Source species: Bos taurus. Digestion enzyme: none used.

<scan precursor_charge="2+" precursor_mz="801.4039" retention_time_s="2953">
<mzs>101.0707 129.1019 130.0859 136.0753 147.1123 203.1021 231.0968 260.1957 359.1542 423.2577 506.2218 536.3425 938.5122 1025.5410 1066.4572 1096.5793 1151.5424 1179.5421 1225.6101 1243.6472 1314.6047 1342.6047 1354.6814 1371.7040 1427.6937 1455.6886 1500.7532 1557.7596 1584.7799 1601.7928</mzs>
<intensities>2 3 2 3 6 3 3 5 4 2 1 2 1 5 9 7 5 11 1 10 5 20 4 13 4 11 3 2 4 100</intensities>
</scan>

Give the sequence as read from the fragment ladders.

The neutral mass is 1600.793 Da for the 2+ precursor at m/z 801.4039.

y-ion series, C-terminus onward, starting at 19.018 (water plus a proton):
y1 147.1123: +128.0945 = K
y2 260.1957: +113.0834 = L/I
y3 423.2577: +163.0620 = Y
y4 536.3425: +113.0848 = L/I
y 938.5122: +402.1697 = a gap that this step does not resolve
y 1025.5410: +87.0288 = S
y 1096.5793: +71.0383 = A
y 1243.6472: +147.0679 = F
y 1371.7040: +128.0568 = Q
y 1500.7532: +129.0492 = E
From the final y ion to the whole peptide (MH+): 101.05 = T

The b series is read from the N-terminus and starts from a proton (1.007):
b2 231.0968: +230.0895 = a gap (could be E + T, or M + V, in either order)
b3 359.1542: +128.0574 = Q
b4 506.2218: +147.0676 = F
b 1066.4572: +560.2354 = a gap that this step does not resolve
b 1179.5421: +113.0849 = L/I
b 1342.6047: +163.0626 = Y
b 1455.6886: +113.0839 = L/I
Gap between the last b ion and the whole peptide (MH+, less water): 128.10 = K

That gives TEQFAS[gap 402.1697]LYLK; these steps do not settle the rest. L stands for leucine or isoleucine, which have the same mass.

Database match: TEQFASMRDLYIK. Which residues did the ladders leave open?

402.1697 Da is MRD, whose residues add up to 402.169.
Whole peptide: calculated 1600.792 Da, measured 1600.793.

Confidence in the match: very high
Fragment ions: p = 1601.79, b11 = 1342.60, y11 = 1371.70, b12 = 1455.69, b10 = 1179.54, y10 = 1243.65, b9 = 1066.46, y9 = 1096.58, y1 = 147.11, y8 = 1025.54, y2 = 260.20, a11 = 1314.60, a10 = 1151.54, a12 = 1427.69, y11-NH3 = 1354.68, b3 = 359.15, y12 = 1500.75, y1-H2O = 129.10, b2 = 231.10, immonium Y = 136.08, a2 = 203.10, y1-NH3 = 130.09, y4 = 536.34, immonium Q = 101.07, y3 = 423.26, y7 = 938.51, b4 = 506.22